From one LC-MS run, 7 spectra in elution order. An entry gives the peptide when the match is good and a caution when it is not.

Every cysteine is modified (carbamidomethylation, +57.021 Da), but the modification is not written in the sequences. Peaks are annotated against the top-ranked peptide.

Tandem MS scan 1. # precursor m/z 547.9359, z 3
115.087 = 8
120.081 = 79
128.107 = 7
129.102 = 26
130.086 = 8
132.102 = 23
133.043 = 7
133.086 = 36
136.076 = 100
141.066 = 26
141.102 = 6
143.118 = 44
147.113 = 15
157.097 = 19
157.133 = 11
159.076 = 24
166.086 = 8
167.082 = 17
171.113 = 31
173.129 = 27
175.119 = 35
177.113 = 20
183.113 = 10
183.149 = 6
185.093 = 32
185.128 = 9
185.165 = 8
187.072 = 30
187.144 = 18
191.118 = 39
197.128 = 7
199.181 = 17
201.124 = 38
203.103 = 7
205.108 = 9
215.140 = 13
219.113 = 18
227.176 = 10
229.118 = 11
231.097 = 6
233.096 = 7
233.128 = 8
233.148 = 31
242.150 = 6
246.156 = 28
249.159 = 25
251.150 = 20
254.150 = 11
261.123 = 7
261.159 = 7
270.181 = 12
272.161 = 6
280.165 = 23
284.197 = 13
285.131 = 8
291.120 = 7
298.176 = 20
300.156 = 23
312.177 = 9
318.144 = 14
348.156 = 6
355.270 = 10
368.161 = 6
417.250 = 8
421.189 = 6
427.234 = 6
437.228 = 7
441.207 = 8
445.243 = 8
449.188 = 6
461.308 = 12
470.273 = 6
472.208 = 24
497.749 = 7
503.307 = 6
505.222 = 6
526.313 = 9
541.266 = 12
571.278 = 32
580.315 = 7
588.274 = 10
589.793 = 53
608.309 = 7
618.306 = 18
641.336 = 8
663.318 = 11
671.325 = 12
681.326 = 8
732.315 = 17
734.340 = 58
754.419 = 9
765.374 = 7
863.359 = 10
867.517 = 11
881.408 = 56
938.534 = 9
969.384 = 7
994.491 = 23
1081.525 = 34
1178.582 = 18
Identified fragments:
- 120.081: immonium F
- 133.043: immonium C(cam)
- 136.076: immonium Y
- 159.076: a2
- 175.119: y1
- 187.072: b2
- 272.161: a3
- 280.165: internal PSL-H2O
- 298.176: internal PSL
- 300.156: b3
- 312.177: y2
- 348.156: internal YPS
- 441.207: y6++
- 445.243: internal PSLF
- 472.208: y3
- 497.749: y7++
- 541.266: y8++
- 571.278: y4
- 589.793: y9++
- 608.309: internal PSLFY
- 671.325: y10++
- 734.340: y5
- 881.408: y6
- 994.491: y7
- 1081.525: y8
- 1178.582: y9
Potential peptides:
- ADIYPSLFYVCHR as its M+1 isotope (confidence 99%)
Modified residues: only the fixed ones
Matched intensity: 41%
Backbone bonds with an ion: 11 of 12
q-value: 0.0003
Neutral mass: 1640.786 Da (M+1 peak)

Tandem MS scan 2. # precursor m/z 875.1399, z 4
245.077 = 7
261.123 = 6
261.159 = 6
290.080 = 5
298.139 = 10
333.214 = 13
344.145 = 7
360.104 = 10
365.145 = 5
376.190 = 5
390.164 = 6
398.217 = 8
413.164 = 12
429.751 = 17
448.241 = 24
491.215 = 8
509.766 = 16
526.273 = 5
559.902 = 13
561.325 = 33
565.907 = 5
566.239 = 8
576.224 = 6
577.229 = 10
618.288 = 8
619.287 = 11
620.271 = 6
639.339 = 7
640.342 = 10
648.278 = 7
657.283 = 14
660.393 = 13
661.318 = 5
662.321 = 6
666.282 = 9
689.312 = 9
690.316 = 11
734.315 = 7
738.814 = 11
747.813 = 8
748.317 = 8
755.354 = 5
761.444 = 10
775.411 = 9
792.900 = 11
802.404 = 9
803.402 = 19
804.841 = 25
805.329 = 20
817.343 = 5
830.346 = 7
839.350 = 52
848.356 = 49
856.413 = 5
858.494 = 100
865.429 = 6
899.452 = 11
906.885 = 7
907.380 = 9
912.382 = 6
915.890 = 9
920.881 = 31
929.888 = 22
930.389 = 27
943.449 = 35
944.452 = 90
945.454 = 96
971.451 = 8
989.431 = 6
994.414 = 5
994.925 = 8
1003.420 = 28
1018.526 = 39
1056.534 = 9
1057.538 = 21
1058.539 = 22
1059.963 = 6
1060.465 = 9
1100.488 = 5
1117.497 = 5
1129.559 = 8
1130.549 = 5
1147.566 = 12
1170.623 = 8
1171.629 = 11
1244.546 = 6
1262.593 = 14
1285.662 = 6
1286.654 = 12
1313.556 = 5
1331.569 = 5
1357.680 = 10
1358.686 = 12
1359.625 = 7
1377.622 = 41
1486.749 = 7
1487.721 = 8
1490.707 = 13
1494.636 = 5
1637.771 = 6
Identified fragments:
- 245.077: internal DE
- 261.159: b2
- 290.080: internal EC
- 333.214: y3
- 344.145: internal IDD
- 360.104: internal DDE
- 365.145: internal SYN
- 376.190: internal FID
- 398.217: b3
- 429.751: y8++
- 448.241: y4
- 491.215: internal FIDD
- 509.766: y9++
- 561.325: y5
- 565.907: b15+++
- 566.239: b15+++ iso1
- 657.283: b12-H2O++
- 660.393: y6
- 666.282: b12++
- 689.312: y12++
- 738.814: b13-H2O++
- 747.813: b13++
- 748.317: b13++ iso1
- 755.354: b6
- 761.444: y7
- 804.841: b14++
- 839.350: b15-H2O++
- 848.356: b15++
- 856.413: b7
- 858.494: y8
- 912.382: b23+++
- 920.881: b16-H2O++
- 929.888: b16++
- 930.389: b16++ iso1
- 943.449: a8
- 944.452: y16++
- 971.451: b8
- 994.414: b17-H2O++
- 1003.420: b17++
- 1018.526: y9
- 1059.963: b18++
- 1060.465: b18++ iso1
- 1100.488: b9
- 1129.559: y10-H2O
- 1130.549: y10-NH3
- 1147.566: y10
- 1244.546: b11
- 1262.593: y11
- 1313.556: b12-H2O
- 1331.569: b12
- 1359.625: y12-H2O
- 1377.622: y12
- 1490.707: y13
- 1494.636: b13
- 1637.771: y14
Potential peptides:
- IFHGYHTDEGSSYNSYFIDDECPTVIDSVK as its M+2 isotope (confidence 99%)
Modified residues: only the fixed ones
Matched intensity: 65%
Backbone bonds with an ion: 23 of 29
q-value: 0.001
Neutral mass: 3496.530 Da (M+2 peak)

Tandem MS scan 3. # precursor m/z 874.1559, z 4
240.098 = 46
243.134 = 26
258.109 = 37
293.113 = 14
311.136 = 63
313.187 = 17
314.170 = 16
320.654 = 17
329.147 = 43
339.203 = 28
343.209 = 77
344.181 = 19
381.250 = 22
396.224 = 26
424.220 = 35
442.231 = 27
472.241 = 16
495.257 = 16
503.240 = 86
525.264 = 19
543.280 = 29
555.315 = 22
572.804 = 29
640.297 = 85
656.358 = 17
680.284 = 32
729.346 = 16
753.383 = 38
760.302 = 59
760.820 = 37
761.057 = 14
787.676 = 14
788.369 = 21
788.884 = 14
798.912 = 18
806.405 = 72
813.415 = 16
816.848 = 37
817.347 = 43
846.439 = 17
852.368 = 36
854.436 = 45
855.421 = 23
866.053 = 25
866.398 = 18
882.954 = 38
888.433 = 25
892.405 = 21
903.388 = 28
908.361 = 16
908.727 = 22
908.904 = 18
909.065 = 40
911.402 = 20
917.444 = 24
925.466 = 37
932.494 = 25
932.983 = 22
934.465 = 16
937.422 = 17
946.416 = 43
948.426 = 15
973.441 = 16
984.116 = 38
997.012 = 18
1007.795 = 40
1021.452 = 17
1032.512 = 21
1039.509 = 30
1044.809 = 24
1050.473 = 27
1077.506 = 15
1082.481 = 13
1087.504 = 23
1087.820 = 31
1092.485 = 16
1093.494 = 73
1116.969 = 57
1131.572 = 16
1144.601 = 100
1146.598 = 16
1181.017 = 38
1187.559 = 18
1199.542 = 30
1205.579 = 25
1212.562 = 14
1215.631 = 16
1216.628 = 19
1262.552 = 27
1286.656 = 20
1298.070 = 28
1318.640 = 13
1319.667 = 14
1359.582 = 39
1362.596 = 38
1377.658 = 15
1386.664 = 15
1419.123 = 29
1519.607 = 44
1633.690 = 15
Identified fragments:
- 240.098: internal EQ-H2O
- 243.134: internal IE
- 258.109: internal EQ
- 311.136: internal EQA-H2O
- 313.187: internal QAL
- 314.170: internal IEA
- 320.654: y5++
- 329.147: internal EQA
- 343.209: y3
- 344.181: b3
- 442.231: internal IEQA
- 472.241: b4
- 503.240: y4
- 525.264: b5-H2O
- 543.280: b5
- 640.297: y5
- 656.358: b6
- 680.284: y11++
- 753.383: y6
- 760.302: y12++
- 787.676: y20+++
- 816.848: y13++
- 817.347: y13++ iso1
- 852.368: y14++
- 854.436: y7
- 908.727: y23+++
- 908.904: y15++
- 909.065: y23+++ iso1
- 925.466: y8
- 946.416: y24+++
- 973.441: y16++
- 984.116: y25+++
- 1007.795: y26+++
- 1039.509: y9
- 1050.473: y27+++
- 1093.494: y28+++
- 1116.969: y19++
- 1181.017: y20++
- 1199.542: y10
- 1262.552: y21++
- 1298.070: y22++
- 1359.582: y11
- 1362.596: y23++
- 1419.123: y24++
- 1519.607: y12
Potential peptides:
- TIEQALIEAYKGDDELALCCCNATLHCPAR as its M+1 isotope (confidence 70%)
- TIEQAIIEAYKGDDELALCCCNATLHCPAR as its M+1 isotope (confidence 30%)
I/L variants: identical fragment masses.
Neutral mass: 3492.594 Da (M+1 peak)

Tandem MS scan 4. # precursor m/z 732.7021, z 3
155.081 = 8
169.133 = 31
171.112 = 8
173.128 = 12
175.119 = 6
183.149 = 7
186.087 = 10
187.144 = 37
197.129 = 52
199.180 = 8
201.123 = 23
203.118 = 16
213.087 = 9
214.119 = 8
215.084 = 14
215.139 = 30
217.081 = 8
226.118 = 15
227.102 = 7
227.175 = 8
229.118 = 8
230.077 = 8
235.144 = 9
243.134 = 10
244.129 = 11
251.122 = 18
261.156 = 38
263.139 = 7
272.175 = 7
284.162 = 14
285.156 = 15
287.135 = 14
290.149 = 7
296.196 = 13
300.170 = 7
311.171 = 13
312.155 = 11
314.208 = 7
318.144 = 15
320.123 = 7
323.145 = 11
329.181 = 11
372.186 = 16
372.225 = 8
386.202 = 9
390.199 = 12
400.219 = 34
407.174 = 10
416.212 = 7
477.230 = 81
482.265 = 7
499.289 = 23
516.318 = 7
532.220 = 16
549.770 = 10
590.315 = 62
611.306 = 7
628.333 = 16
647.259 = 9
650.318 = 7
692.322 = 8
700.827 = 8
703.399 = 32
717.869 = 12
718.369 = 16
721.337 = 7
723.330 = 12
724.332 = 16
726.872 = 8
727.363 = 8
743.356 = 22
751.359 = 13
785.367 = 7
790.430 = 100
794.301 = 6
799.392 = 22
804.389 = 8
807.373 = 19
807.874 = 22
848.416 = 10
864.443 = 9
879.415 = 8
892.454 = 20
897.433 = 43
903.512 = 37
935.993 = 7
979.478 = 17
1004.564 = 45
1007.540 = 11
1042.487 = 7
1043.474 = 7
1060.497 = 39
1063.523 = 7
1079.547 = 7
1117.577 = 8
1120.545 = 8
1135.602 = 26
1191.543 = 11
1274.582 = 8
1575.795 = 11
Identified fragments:
- 155.081: internal PG
- 171.112: internal AV
- 173.128: internal LS-CO
- 186.087: internal NA
- 187.144: a2
- 197.129: b2-H2O
- 199.180: internal LI-CO
- 201.123: internal LS
- 213.087: internal DP
- 215.139: b2
- 217.081: internal SE
- 227.175: internal LI
- 229.118: internal VE
- 244.129: y2-NH3
- 261.156: y2
- 285.156: internal NAV
- 287.135: internal TNA
- 296.196: internal LSL-H2O
- 311.171: b3-H2O
- 312.155: b3-NH3
- 314.208: internal LSL
- 318.144: internal PGY
- 329.181: b3
- 372.186: y3-H2O
- 372.225: a4
- 386.202: internal TNAV
- 390.199: y3
- 400.219: b4
- 477.230: y4
- 482.265: b5-NH3
- 499.289: b5
- 590.315: y5
- 611.306: b6-NH3
- 628.333: b6
- 703.399: y6
- 717.869: y13-H2O++
- 718.369: y13-H2O++ iso1
- 726.872: y13++
- 743.356: b7
- 790.430: y7
- 879.415: b9-H2O
- 897.433: b9
- 903.512: y8
- 1004.564: y9
- 1042.487: b10-H2O
- 1043.474: b10-NH3
- 1060.497: b10
- 1135.602: y10
- 1191.543: b11
- 1274.582: b12-H2O
Potential peptides:
- LTNAVEDPGYMTLSLISENK as its M+1 isotope (confidence 99%)
Modified residues: none
Matched intensity: 66%
Backbone bonds with an ion: 16 of 19
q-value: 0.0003
Neutral mass: 2195.084 Da (M+1 peak)

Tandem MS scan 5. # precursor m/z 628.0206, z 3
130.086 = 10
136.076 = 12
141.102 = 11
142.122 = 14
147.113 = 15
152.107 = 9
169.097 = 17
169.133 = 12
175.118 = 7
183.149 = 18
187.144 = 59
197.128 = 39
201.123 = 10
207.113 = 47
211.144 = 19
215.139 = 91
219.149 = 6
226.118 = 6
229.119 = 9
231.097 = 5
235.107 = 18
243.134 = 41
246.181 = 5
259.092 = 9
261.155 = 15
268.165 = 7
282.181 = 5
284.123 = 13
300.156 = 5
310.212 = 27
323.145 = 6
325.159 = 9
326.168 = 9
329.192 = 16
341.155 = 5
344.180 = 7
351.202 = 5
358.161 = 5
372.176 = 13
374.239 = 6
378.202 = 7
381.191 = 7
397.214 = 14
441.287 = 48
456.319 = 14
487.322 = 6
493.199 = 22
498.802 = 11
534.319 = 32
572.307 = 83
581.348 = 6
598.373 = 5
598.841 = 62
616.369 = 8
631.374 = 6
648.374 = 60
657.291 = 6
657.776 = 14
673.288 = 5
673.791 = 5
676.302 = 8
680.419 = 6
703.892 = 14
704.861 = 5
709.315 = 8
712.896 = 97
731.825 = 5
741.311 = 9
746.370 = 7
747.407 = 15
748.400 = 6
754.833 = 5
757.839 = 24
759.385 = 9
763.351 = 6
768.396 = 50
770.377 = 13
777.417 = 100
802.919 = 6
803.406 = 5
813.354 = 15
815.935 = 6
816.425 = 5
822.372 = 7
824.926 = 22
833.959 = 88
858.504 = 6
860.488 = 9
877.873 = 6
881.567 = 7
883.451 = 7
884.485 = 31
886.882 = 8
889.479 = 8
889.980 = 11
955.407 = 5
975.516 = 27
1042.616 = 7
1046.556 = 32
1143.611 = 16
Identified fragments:
- 175.118: y1
- 187.144: a2
- 197.128: b2-H2O
- 201.123: internal EV-CO
- 215.139: b2
- 229.119: internal EV
- 231.097: internal EE-CO
- 243.134: internal LE
- 259.092: internal EE
- 300.156: internal VEA
- 310.212: b3-H2O
- 326.168: internal TLE-H2O
- 329.192: y3
- 344.180: internal TLE
- 358.161: internal EEV
- 372.176: internal LEE
- 441.287: y8++
- 498.802: y9++
- 534.319: y10++
- 581.348: y5-NH3
- 598.373: y5
- 598.841: y11++
- 648.374: y12++
- 680.419: y6-NH3
- 703.892: y13-H2O++
- 712.896: y13++
- 777.417: y14++
- 833.959: y15++
- 881.567: y8
- 884.485: y16++
Potential peptides:
- LTLEEVEADALVLRPGR as its M+1 isotope (confidence 99%)
Modified residues: none
Matched intensity: 52%
Backbone bonds with an ion: 12 of 16
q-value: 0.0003
Neutral mass: 1881.040 Da (M+1 peak)

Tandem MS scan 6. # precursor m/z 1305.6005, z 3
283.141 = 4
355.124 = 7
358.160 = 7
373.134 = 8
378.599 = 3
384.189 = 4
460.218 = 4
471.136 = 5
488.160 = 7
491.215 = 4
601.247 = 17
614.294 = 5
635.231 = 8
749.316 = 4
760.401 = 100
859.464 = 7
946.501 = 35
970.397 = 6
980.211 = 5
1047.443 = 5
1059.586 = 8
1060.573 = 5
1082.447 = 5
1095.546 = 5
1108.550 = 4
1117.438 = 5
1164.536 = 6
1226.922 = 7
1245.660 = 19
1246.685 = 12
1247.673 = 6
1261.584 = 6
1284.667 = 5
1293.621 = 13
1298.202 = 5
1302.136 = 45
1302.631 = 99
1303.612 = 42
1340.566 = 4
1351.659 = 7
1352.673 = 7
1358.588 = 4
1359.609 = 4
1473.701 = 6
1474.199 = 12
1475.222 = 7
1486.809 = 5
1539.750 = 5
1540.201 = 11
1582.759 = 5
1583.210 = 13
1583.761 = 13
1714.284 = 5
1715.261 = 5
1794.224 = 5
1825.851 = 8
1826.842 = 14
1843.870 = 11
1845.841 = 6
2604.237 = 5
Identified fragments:
- 283.141: internal PAN
- 355.124: internal DEQ-H2O
- 358.160: b3
- 373.134: internal DEQ
- 384.189: internal PANT
- 460.218: internal PYQA
- 488.160: internal DEQD
- 601.247: b5
- 614.294: internal PANTMV
- 760.401: y7
- 859.464: y8
- 946.501: y9
- 1059.586: y10
- 1245.660: y11
- 1293.621: y22-NH3++
- 1302.136: y22++
- 1302.631: y22++ iso1
- 1351.659: y23++
- 1473.701: y25++
- 1474.199: y25++ iso1
- 1486.809: y13
Potential peptides:
- IDEQDFSMDEVPYQAEEDHFQIWLSVPANTMVK as its M+3 isotope (confidence 85%)
Modified residues: none
Matched intensity: 60%
Backbone bonds with an ion: 11 of 32
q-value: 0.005
Neutral mass: 3913.780 Da (M+3 peak)

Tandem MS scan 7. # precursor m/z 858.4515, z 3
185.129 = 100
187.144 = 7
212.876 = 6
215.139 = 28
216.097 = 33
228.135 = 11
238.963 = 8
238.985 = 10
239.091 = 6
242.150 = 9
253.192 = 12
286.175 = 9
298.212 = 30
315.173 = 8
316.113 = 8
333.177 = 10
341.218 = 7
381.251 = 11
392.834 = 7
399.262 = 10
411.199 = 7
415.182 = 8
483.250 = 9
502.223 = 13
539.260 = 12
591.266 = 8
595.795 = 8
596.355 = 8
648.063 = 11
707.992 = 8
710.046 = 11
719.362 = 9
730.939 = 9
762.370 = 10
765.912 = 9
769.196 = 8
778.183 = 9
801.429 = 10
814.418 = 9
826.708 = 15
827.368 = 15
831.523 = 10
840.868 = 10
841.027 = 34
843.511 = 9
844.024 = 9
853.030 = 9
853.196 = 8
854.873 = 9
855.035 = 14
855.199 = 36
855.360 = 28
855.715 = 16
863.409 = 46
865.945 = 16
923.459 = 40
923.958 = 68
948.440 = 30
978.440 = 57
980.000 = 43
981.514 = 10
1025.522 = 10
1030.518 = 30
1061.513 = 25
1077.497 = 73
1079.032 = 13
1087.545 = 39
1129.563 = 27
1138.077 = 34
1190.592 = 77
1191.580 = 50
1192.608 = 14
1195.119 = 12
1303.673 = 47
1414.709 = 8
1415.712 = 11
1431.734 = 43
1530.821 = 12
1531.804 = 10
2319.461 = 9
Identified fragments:
- 185.129: b2
- 187.144: internal LT-CO
- 215.139: internal LT
- 216.097: internal TN
- 228.135: internal VQ
- 242.150: internal QI
- 286.175: internal ALT
- 298.212: b3
- 316.113: internal DEA
- 333.177: y3
- 341.218: internal VQI
- 381.251: b4-H2O
- 399.262: b4
- 415.182: internal DEAV
- 539.260: y10++
- 591.266: y5
- 595.795: y11++
- 719.362: y6
- 765.912: y14++
- 801.429: y15++
- 863.409: y8
- 865.945: y16++
- 923.459: y17++
- 923.958: y17++ iso1
- 978.440: y9
- 980.000: y18++
- 1025.522: b10-NH3
- 1030.518: y19++
- 1077.497: y10
- 1079.032: y20-NH3++
- 1087.545: y20++
- 1129.563: y21-NH3++
- 1138.077: y21++
- 1190.592: y11
- 1303.673: y12
- 1414.709: y13-NH3
- 1415.712: y13-NH3 iso1
- 1431.734: y13
- 1530.821: y14
Potential peptides:
- LALTNTLDEAVQILVDSGKEEADK as its M+1 isotope (confidence 99%)
Modified residues: none
Matched intensity: 65%
Backbone bonds with an ion: 18 of 23
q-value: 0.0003
Neutral mass: 2572.333 Da (M+1 peak)

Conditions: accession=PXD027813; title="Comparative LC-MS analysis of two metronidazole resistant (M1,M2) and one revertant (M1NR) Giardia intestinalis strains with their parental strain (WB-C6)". Material from Giardia lamblia ATCC 50803 was analysed. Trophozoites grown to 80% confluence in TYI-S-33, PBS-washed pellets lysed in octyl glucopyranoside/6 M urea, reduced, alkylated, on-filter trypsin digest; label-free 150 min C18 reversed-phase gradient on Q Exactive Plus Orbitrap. Experimental condition: material: trophozoite cells; medium: TYI-S-33; strain: WB-C6; genotype: parental, metronidazole sensitive. For digestion, trypsin was used. The instrument was Q Exactive Plus, and the fragmentation method was HCD.